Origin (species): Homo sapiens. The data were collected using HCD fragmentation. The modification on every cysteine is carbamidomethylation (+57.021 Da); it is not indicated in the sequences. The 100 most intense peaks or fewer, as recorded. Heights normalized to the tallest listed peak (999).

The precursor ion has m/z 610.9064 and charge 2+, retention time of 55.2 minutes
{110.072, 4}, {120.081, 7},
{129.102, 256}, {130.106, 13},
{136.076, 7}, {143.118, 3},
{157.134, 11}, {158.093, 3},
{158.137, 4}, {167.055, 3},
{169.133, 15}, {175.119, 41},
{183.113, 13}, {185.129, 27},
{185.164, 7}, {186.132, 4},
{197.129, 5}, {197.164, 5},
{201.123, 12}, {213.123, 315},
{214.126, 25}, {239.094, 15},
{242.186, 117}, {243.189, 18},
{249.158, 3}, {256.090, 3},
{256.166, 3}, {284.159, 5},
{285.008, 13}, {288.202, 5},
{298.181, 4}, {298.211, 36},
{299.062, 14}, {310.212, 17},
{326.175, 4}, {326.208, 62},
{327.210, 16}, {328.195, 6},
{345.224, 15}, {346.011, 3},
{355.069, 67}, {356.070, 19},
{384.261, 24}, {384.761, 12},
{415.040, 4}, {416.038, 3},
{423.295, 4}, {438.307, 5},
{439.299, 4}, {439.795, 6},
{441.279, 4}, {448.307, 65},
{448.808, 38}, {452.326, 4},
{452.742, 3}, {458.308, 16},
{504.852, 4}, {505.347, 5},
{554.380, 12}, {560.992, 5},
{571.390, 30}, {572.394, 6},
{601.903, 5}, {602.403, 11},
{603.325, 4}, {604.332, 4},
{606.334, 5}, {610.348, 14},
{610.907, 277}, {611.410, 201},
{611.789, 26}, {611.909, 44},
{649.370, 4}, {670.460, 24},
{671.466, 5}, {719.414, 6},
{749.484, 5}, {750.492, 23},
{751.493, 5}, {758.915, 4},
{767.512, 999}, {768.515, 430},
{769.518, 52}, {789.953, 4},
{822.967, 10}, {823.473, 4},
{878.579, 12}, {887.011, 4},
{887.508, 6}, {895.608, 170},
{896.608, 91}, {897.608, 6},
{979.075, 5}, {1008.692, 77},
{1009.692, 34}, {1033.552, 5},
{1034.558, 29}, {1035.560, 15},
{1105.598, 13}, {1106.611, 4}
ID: (ac)-AVLKPVLLGLR 0.99
Elemental formula: C58H105N15O13
Bonds covered: 10 of 10
Protein match: Programmed cell death protein 2-like (PDCD2L, Q9BRP1)
Protein positions: 3-13
Order taken from the database: none
Fragment matches: 158.093 y1-NH3 | 169.133 int(PV-CO) | 175.119 y1 | 185.129 a2 | 186.132 a2 iso1 | 197.129 int(PV) | 213.123 b2 | 214.126 b2 iso1 | 242.186 int(LK) | 243.189 int(LK) iso1 | 288.202 y2 | 298.211 a3 | 310.212 int(PVL) | 326.208 b3 | 327.210 b3 iso1 | 328.195 y3-NH3 | 345.224 y3 | 384.261 y7++ | 384.761 y7++ iso1 | 423.295 int(PVLL) | 438.307 int(VLKP) | 439.795 y8-NH3++ | 441.279 y4-NH3 | 448.307 y8++ | 448.808 y8++ iso1 | 458.308 y4 | 504.852 y9++ | 554.380 y10++ | 571.390 y5 | 572.394 y5 iso1 | 601.903 precursor-H2O++ | 610.907 precursor++ | 611.410 precursor++ iso1 | 611.909 precursor++ iso2 | 670.460 y6 | 671.466 y6 iso1 | 750.492 y7-NH3 | 751.493 y7-NH3 iso1 | 767.512 y7 | 768.515 y7 iso1 | 769.518 y7 iso2 | 878.579 y8-NH3 | 895.608 y8 | 896.608 y8 iso1 | 897.608 y8 iso2 | 1008.692 y9 | 1009.692 y9 iso1